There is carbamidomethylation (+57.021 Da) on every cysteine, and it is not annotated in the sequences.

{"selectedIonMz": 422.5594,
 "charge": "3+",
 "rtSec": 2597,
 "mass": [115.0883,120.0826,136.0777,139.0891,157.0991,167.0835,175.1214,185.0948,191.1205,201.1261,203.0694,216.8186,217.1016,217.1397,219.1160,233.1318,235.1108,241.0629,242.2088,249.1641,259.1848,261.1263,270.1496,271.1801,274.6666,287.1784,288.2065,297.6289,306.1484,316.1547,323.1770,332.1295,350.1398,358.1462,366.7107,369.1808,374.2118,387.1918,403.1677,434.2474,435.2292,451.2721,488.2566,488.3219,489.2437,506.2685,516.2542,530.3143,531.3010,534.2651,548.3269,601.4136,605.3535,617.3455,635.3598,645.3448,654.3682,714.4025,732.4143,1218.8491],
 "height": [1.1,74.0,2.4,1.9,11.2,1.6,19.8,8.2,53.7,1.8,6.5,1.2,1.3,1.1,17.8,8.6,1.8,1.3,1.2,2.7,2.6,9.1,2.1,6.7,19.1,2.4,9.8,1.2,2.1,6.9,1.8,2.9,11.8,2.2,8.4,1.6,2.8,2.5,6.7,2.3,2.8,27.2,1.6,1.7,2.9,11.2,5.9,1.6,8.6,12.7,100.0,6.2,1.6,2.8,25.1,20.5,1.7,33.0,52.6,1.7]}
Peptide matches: {"AFSDIPSPYLR": "very strong, 99%"}
Formula: C59H88N14O17
Monoisotopic mass: 1264.6452 Da
Cleavages seen: 8 of 10
Protein match: Glucose-fructose oxidoreductase domain-containing protein 1 (GFOD1, Q9NXC2)
Location: 294-304
Organism: Homo sapiens
Measured neutral mass: 1264.656 Da
Interpreted peaks: 548.3269 = y4, 120.0826 = imm F, 191.1205 = a2, 732.4143 = y6, 714.4025 = y6-H2O, 451.2721 = y3, 635.3598 = y5, 175.1214 = y1, 274.6666 = y4^2, 219.1160 = b2, 534.2651 = b5, 350.1398 = internal FSD, 157.0991 = internal PS-CO, 506.2685 = a5, 288.2065 = y2, 261.1263 = internal PY, 531.3010 = y4-NH3, 233.1318 = internal PY-CO, 366.7107 = y6^2, 185.0948 = internal PS, 316.1547 = internal SDI, 271.1801 = y2-NH3, 403.1677 = b4-H2O, 203.0694 = internal SD, 516.2542 = b5-H2O, 332.1295 = internal FSD-H2O, 617.3455 = y5-H2O, 374.2118 = internal PYL, 136.0777 = imm Y, 434.2474 = y3-NH3, 306.1484 = b3, 235.1108 = internal FS, 167.0835 = internal PS-H2O, 530.3143 = y4-H2O, 217.1016 = internal FS-H2O

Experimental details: The material is from Homo sapiens. Protease for the digest: trypsin. Note that fragmentation was by HCD.